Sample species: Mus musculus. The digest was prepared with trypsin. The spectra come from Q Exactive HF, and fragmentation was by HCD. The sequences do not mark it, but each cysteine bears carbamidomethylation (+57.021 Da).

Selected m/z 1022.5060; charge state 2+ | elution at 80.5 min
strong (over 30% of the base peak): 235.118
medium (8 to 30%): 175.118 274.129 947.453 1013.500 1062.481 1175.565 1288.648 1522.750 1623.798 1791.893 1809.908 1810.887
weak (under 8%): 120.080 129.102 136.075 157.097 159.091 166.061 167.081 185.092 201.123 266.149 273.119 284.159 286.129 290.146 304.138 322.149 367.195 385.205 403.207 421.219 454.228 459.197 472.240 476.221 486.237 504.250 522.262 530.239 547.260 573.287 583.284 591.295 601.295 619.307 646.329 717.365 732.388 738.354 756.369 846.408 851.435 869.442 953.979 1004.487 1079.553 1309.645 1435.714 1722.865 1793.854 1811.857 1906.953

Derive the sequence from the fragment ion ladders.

The precursor at m/z 1022.5060 with charge 2+ has a neutral mass of 2042.997 Da.

The y-ion series, read from the C-terminus, with a start of 19.018 (water plus a proton):
y1 175.118: +156.100 = R
y2 290.146: +115.028 = D
y3 476.221: +186.075 = W
y4 547.260: +71.039 = A
y5 646.329: +99.069 = V
y6 717.365: +71.036 = A
y7 846.408: +129.043 = E
y8 947.453: +101.045 = T
y9 1062.481: +115.028 = D
y10 1175.565: +113.084 = L/I
y11 1288.648: +113.083 = L/I
y12 1435.714: +147.066 = F
y13 1522.750: +87.036 = S
y14 1623.798: +101.048 = T
y15 1722.865: +99.067 = V
y16 1809.908: +87.043 = S
y17 1906.953: +97.045 = P
Spacing between the final y ion and MH+: 137.05 = H

Reading the b ions from the N-terminus, with a proton (1.007) as the start:
b2 235.118: +234.111 = a gap that could be A + Y, or F + S, or H + P
b3 322.149: +87.031 = S
b4 421.219: +99.070 = V
b5 522.262: +101.043 = T
b7 756.369: +234.107 = a gap that could be A + Y, or F + S, or H + P
b8 869.442: +113.073 = L/I

We match the spectrum to HPSVTSFILDTEAVAWDR, calculated mass 2043.006 Da. The masses do not tell L from I, so that choice is not read from the ladders.

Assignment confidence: 99%
Annotation:
175.118: y1
290.146: y2
476.221: y3
547.260: y4
646.329: y5
717.365: y6
846.408: y7
947.453: y8
1062.481: y9
1175.565: y10
1288.648: y11
1435.714: y12
1522.750: y13
1623.798: y14
1722.865: y15
1809.908: y16
1906.953: y17
953.979: y17^2
235.118: b2
322.149: b3
421.219: b4
522.262: b5
756.369: b7
869.442: b8
273.119: y2-17
459.197: y3-17
530.239: y4-17
1791.893: y16-18
304.138: b3-18
403.207: b4-18
504.250: b5-18
738.354: b7-18
851.435: b8-18
1079.553: b10-18
1309.645: b12-18
1013.500: parent-18^2
157.097: int PS-28
167.081: int PS-18
185.092: int PS
201.123: int VT
266.149: int PSV-18
284.159: int PSV
385.205: int PSVT
472.240: int PSVTS
619.307: int PSVTSF
120.080: imm. F
159.091: imm. W